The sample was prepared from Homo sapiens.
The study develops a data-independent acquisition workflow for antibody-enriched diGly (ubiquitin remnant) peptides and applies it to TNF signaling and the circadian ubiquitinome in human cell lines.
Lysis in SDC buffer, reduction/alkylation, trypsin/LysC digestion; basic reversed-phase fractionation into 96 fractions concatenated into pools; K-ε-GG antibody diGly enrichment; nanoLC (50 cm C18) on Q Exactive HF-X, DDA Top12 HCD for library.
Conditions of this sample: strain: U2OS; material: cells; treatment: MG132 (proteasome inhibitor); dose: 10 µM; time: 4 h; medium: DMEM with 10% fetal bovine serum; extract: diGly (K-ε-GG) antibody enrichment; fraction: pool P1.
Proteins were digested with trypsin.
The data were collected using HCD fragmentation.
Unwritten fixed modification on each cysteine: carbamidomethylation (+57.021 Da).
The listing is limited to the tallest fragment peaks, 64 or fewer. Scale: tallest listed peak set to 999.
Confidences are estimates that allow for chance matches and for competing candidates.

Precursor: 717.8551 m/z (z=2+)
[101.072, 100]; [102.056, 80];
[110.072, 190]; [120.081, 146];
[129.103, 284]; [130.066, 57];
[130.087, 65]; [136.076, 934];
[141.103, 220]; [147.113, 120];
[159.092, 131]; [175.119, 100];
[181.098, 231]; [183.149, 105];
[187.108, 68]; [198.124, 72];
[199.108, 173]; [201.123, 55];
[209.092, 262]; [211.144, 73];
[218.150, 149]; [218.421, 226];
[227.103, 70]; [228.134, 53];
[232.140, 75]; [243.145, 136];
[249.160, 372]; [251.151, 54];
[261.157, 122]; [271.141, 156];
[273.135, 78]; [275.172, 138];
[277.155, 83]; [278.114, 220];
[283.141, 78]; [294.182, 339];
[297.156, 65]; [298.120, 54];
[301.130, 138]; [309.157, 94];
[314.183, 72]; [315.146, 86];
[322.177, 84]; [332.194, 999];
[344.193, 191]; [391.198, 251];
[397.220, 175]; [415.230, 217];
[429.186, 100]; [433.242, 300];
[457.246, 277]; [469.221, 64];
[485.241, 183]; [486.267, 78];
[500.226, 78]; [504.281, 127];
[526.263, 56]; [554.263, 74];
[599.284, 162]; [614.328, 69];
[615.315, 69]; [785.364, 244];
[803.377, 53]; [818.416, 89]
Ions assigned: y2+ +K[+114.0429]A 332.194, y3+ +T 433.242, y4+ +A 504.281, y6+ +WQ 818.416, b2+ +EP 227.103, b6+ 803.377, y2-H2O+ 314.183, y3-H2O+ 415.230, y4-H2O+ 486.267, y5-H2O+ 614.328, y5-NH3+ 615.315, b2-H2O+ 209.092, b3-H2O+ 322.177, b4-H2O+ 485.241, b5-H2O+ 599.284, b6-H2O+ 785.364, a1+ 102.056, a2+ 199.108, int. PL-CO 183.149, int. PL 211.144, int. LY-CO 249.160, int. NW-CO 273.135, int. LY 277.155, int. YN 278.114, int. NW 301.130, int. WQ 315.146, int. TK[+114.0429] 344.193, int. LYN 391.198, int. NWQ 429.186, int. NWQA 500.226, immonium Q 101.072, immonium Y 136.076, immonium W 159.092
Peptide: EPLYNWQATK[+114.0429]A
Posterior probability: 99%
Modifications: a diglycine remnant of ubiquitin on K10; Precursor error: +1.2 ppm; Explained intensity: 61%; Protein match: BTB/POZ domain-containing protein 1 (BTBD1, Q9H0C5); Position in protein: 43-53; Protein's organism: Homo sapiens; Order not shown by the fragments: E1-P2, L3-N5, K10-A11